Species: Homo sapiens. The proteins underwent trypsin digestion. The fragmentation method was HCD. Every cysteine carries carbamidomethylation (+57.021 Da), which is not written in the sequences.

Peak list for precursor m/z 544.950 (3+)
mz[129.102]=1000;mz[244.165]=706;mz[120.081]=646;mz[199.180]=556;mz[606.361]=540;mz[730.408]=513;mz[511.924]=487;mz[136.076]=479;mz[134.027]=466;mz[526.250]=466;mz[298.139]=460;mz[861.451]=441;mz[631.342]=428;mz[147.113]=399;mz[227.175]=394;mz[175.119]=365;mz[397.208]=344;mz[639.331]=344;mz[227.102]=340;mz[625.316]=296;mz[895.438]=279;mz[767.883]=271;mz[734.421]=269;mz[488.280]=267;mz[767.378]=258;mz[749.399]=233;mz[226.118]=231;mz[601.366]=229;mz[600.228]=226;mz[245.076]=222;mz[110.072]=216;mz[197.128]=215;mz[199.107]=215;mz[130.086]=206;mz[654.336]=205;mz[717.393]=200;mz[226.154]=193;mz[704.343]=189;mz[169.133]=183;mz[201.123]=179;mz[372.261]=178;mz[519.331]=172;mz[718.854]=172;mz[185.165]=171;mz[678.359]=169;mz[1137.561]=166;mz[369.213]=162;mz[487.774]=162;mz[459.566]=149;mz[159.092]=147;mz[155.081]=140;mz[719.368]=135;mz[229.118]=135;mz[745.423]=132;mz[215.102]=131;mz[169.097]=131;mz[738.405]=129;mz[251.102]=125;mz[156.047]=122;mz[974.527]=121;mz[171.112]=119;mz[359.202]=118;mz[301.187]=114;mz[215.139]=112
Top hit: VPEAVELCQ(+0.98)SFKPK
Assignment confidence: 0.99
Molecular formula: C73H117N17O23S; Intensity explained: 50%; Backbone bonds with an ion: 12 of 13; Protein: Zinc finger and BTB domain-containing protein 48 (ZBTB48, P10074); Species: Homo sapiens; Residues the ladder does not order: C8-Q9
Explained peaks: F immonium (120.08); y1-H2O (129.10); y1-NH3 (130.09); y1 (147.11); a2 (169.13); b2 (197.13); y2-H2O (226.15); y2 (244.17); int PEA (298.14); y6-H2O 2+ (359.20); a4 (369.21); y3 (372.26); b4 (397.21); y13 3+ (511.92); y4 (519.33); int PEAVE (526.25); y5 (606.36); b6 (625.32); int PEAVEL (639.33); y11 2+ (654.34); y6-H2O (717.39); y12 2+ (718.85); b7 (738.41); y13 2+ (767.38); y13 2+ isotope (767.88); y7 (895.44); y9 (1137.56)